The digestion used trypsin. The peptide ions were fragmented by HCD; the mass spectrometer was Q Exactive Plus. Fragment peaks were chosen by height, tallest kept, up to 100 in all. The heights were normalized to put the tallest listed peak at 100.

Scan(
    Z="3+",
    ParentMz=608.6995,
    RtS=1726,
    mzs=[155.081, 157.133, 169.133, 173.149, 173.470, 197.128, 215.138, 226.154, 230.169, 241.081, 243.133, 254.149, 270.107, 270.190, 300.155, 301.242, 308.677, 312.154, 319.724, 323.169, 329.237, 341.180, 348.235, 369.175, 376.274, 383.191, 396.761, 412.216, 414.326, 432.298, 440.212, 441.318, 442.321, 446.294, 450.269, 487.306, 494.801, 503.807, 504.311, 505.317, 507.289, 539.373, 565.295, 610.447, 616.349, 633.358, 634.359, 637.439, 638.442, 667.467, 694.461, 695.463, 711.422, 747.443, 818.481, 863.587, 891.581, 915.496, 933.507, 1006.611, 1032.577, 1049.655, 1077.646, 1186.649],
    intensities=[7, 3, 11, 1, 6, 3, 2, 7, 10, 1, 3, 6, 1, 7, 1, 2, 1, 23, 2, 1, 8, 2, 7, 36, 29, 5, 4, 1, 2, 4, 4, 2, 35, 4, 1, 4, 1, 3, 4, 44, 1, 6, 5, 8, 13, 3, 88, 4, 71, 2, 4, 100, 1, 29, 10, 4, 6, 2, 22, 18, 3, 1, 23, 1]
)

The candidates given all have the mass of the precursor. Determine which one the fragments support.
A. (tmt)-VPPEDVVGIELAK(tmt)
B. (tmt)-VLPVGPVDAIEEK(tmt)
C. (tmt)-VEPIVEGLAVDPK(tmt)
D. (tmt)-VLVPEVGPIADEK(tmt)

B; (tmt)-VLPVGPVDAIEEK(tmt). The b and y ion matches total 2 for A, 16 for B, 2 for C and 6 for D.

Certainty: 99%
Identified fragments: y1 at 376.274, y2 at 505.317, y3 at 634.359, y4 at 747.443, y5 at 818.481, y6 at 933.507, y7 at 1032.577, y9 at 1186.649, b1 at 329.237, b2 at 442.321, b3 at 539.373, b4 at 638.442, b5 at 695.463, b7 at 891.581, b8 at 1006.611, b9 at 1077.646, y2-H2O at 487.306, y3-H2O at 616.349, y3-H2O^2 at 308.677, y6-H2O at 915.496, a1 at 301.242, a2 at 414.326, a4 at 610.447, a5 at 667.467, a7 at 863.587, a9 at 1049.655, int(GP) at 155.081, int(PV-CO) at 169.133, int(PV) at 197.128, int(IE-CO) at 215.138, int(IE) at 243.133, int(PVG) at 254.149, int(DAI) at 300.155, int(PVD) at 312.154, int(GPVD) at 369.175, int(PVDA) at 383.191, int(PVGPV) at 450.269, int(PVGPVD) at 565.295, whole tag at 230.169